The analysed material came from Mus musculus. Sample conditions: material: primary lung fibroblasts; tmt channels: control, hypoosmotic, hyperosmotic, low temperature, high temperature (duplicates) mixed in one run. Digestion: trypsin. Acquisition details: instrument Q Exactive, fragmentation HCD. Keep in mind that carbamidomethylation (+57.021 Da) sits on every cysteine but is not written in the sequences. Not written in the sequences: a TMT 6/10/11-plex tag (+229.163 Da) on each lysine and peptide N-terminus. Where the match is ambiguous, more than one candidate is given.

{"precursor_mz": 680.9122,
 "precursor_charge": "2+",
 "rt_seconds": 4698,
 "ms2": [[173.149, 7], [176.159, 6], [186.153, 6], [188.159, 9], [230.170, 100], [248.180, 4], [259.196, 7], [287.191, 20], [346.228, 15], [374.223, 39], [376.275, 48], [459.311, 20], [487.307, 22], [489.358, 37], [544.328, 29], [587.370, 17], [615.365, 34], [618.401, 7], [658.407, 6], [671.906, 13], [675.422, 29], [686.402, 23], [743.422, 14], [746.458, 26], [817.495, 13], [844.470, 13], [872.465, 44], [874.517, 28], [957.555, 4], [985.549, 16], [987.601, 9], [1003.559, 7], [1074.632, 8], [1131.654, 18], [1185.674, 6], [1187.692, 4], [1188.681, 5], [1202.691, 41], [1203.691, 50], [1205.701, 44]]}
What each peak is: {"230.170": "intact tag", "259.196": "a_1+", "287.191": "b_1+", "346.228": "a_2+", "374.223": "b_2+", "376.275": "y_1+", "459.311": "a_3+", "487.307": "b_3+", "489.358": "y_2+", "544.328": "b_4+", "587.370": "a_5+", "615.365": "b_5+", "618.401": "y_3+", "658.407": "a_6+", "671.906": "precursor-H2O++", "675.422": "y_4+", "686.402": "b_6+", "743.422": "b_7+", "746.458": "y_5+", "817.495": "y_6+", "844.470": "a_8+", "872.465": "b_8+", "874.517": "y_7+", "957.555": "a_9+", "985.549": "b_9+", "987.601": "y_8+", "1074.632": "y_9+"}
Peptide: GSLGAAGELK
Posterior probability: 99%
PTMs: only the fixed ones
Calculated monoisotopic mass: 1359.8128 Da
Error: -2.1 ppm
Intensity explained: 76%
Cleavages seen: 9 of 9
Source protein: AHNAK nucleoprotein (Ahnak, E9Q616)
Residues: 5243-5252
Protein's organism: Mus musculus
Precursor neutral mass: 1359.810 Da
Order taken from the database: none